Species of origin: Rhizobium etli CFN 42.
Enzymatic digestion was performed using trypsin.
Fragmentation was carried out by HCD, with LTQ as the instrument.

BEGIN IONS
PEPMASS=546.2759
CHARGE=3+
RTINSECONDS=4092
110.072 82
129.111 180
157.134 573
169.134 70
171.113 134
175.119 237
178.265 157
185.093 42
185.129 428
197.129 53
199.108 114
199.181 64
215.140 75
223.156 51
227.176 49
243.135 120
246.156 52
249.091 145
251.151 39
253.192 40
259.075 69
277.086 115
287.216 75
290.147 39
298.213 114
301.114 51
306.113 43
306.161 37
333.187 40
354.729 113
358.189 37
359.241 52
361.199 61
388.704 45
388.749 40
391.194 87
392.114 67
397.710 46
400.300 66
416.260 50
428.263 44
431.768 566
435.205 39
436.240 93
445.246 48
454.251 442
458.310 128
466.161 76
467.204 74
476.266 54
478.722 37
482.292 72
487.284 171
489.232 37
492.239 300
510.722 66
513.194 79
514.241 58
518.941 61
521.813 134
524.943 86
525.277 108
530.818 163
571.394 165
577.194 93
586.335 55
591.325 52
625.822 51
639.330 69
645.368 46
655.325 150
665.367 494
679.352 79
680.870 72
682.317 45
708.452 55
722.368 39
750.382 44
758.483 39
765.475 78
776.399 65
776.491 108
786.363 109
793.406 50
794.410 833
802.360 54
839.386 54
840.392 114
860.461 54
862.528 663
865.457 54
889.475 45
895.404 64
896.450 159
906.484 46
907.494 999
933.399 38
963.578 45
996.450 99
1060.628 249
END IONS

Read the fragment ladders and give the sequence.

The precursor at m/z 546.2759 with charge 3+ has a neutral mass of 1635.806 Da.

y ions in order from the C-terminus, measured from water plus a proton (19.018):
y1 175.119: +156.101 = R
y2 246.156: +71.037 = A
y3 359.241: +113.085 = L/I
y4 458.310: +99.069 = V
y5 571.394: +113.084 = L/I
y6 708.452: +137.058 = H
y7 765.475: +57.023 = G
y8 862.528: +97.053 = P
y9 963.578: +101.050 = T
y10 1060.628: +97.050 = P
MH+ exceeds the last y ion by 576.19, corresponding to residues left unassigned

The b series is read from the N-terminus and starts from a proton (1.007):
b2 277.086: +276.079 = possibly E + M(+15.99) (order not shown)
b3 392.114: +115.028 = D
b5 577.194: +185.080 = possibly A + N, or G + Q (order not shown)

Result: {276.079}D{185.080}PTPGHLVLAR, incomplete where a mass is shown. I and L are not distinguished.

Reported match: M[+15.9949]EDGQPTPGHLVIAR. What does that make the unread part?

- M[+15.9949]E: calculated 276.078, observed 276.079
- GQ: calculated 185.080, observed 185.080
Its calculated mass is 1635.804 Da, and the precursor gives 1635.806.

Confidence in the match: 99%
Labelled peaks: {"y1+": 175.119, "y2+": 246.156, "y3+": 359.241, "y4+": 458.310, "y5+": 571.394, "y6+": 708.452, "y6++": 354.729, "y7+": 765.475, "y8+": 862.528, "y8++": 431.768, "y9+": 963.578, "y9++": 482.292, "y10+": 1060.628, "y10++": 530.818, "y13++": 680.870, "y13+++": 454.251, "b2+": 277.086, "b3+": 392.114, "b5+": 577.194, "y10-H2O++": 521.813, "y11-NH3++": 586.335, "b2-H2O+": 259.075, "b5-CH4SO+": 513.194, "a2+": 249.091, "prec-CH4SO+++": 524.943, "int(DGQ)": 301.114, "H immonium": 110.072, "prec-CH4SO+++ iso1": 525.277}